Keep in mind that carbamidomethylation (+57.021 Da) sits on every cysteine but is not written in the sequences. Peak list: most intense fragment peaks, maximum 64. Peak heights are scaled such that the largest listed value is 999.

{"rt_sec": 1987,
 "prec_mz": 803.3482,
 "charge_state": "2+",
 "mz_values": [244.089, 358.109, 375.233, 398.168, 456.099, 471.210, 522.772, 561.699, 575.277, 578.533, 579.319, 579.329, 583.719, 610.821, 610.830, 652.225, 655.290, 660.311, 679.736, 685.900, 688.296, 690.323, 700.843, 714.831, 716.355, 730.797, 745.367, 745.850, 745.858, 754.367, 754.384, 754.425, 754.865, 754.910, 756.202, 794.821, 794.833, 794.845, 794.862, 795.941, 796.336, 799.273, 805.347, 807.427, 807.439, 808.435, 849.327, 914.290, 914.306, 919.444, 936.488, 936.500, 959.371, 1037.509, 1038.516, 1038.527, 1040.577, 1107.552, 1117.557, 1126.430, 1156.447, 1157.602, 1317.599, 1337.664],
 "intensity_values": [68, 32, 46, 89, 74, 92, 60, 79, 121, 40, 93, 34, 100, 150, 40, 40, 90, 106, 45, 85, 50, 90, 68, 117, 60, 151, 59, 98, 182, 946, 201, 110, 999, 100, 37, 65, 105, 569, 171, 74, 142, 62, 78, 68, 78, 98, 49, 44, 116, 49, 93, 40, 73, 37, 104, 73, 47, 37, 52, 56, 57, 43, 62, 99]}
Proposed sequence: CQS(+79.97)LTEDLEFRK [0.80] or CQSLT(+79.97)EDLEFRK [0.05]
The fragments leave the site open.
Source protein: Lamin-B1 (LMNB1, P20700)
Location: 198-209
Organism: Homo sapiens
Peak identities (best match): 754.865 [p-H3PO4++ isotope], 754.367 [p-H3PO4++], 794.845 [p-NH3++], 714.831 [y11-NH3++], 936.488 [y7], 471.210 [b4-H3PO4], 807.439 [y6], 456.099 [b3], 1317.599 [y10], 799.273 [b6], 919.444 [y7-NH3], 914.290 [b7], 652.225 [b5-H2O], 1037.509 [y8], 579.329 [y4]

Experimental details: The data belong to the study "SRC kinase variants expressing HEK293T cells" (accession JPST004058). The material is from Homo sapiens. The sample: strain: HEK293T; material: cell lysate; extract: TiO2 phosphopeptide enrichment; genotype: GFP only (control). The proteins were cleaved with trypsin.